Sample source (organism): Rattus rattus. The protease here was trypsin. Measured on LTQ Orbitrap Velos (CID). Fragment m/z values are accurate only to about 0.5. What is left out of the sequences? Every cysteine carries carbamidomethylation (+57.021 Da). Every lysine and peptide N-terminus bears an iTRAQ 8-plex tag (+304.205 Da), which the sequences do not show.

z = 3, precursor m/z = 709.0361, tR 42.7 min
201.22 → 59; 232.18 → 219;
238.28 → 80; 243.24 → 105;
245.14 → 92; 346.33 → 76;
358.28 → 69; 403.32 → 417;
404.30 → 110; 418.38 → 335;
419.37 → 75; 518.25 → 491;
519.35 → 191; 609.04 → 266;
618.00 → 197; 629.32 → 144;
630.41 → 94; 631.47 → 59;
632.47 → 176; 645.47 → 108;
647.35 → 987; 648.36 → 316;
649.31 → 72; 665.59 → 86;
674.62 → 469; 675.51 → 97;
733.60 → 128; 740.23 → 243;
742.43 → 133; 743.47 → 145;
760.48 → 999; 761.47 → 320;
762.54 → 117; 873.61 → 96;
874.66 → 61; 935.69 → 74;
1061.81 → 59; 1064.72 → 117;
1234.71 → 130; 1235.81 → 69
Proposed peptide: LTLTSDESTLIEDGNGR
Probability: 0.99
Other contenders: n/a
Backbone bonds with an ion: 12 of 16
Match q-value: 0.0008
Precursor neutral mass: 2124.086 Da
Order taken from the database: T2-L3, S5-D6, S8-T9, G16-R17
Identified fragments:
201.22 → 59 ?; 232.18 → 219 y2;
238.28 → 80 ?; 243.24 → 105 ?;
245.14 → 92 ?; 346.33 → 76 y3;
358.28 → 69 ?; 403.32 → 417 y4;
404.30 → 110 y4 isotope; 418.38 → 335 b1;
419.37 → 75 b1 isotope; 518.25 → 491 y5;
519.35 → 191 ?; 609.04 → 266 ?;
618.00 → 197 b9-H2O++; 629.32 → 144 y6-H2O;
630.41 → 94 ?; 631.47 → 59 ?;
632.47 → 176 b3; 645.47 → 108 ?;
647.35 → 987 y6; 648.36 → 316 y6 isotope;
649.31 → 72 ?; 665.59 → 86 ?;
674.62 → 469 b10-H2O++; 675.51 → 97 ?;
733.60 → 128 b4; 740.23 → 243 b11++;
742.43 → 133 y7-H2O; 743.47 → 145 y7-NH3;
760.48 → 999 y7; 761.47 → 320 y7 isotope;
762.54 → 117 ?; 873.61 → 96 y8;
874.66 → 61 y8 isotope; 935.69 → 74 b6;
1061.81 → 59 ?; 1064.72 → 117 b7;
1234.71 → 130 b9-H2O; 1235.81 → 69 b9-H2O isotope